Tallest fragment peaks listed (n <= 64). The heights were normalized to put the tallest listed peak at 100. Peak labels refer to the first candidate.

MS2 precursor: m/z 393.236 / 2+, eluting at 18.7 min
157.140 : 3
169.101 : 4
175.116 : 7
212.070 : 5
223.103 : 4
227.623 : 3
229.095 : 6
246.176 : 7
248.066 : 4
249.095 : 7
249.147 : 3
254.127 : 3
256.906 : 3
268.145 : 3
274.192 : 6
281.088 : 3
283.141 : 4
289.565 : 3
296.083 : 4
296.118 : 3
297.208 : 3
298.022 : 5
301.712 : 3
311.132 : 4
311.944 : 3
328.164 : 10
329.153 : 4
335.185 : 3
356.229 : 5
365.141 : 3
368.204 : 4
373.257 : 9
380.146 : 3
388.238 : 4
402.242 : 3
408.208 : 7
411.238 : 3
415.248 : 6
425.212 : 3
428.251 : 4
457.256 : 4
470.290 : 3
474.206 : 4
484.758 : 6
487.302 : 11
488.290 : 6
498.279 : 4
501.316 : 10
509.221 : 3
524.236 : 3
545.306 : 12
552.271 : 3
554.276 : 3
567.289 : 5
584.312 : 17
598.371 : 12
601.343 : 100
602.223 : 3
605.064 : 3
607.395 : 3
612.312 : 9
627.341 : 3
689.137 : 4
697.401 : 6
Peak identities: y(1) +R = 175.12; y(2) +V = 274.19; y(3) +V = 373.26; y(4) +N = 487.30; y(5) +N = 601.34; y(3)-17 = 356.23; y(5)-17 = 584.31; y(6)-17 = 697.40; NNV internal = 328.16
Candidate: AINNVVR (prob. 98%)
Modified residues: none; Elemental formula: C33H60N12O10; Theoretical neutral mass: 784.4555 Da; Share of listed intensity explained: 42%; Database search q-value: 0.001; Measured neutral mass: 784.457 Da; Cleavage: one end was not made by the enzyme; Residues the ladder does not order: A1-I2

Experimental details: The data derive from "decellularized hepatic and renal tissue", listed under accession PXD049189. Sample organism: Mus musculus. Decellularized scaffolds extracted with 4% CHAPS tris buffer plus protease inhibitors, urea, FASP on-filter trypsin digestion, ZipTip C18 desalting; nanoLC (2–44% acetonitrile, 90 min) on Impact II ESI-QTOF; label-free quantification. The protease used was trypsin. Instrument used: impact II.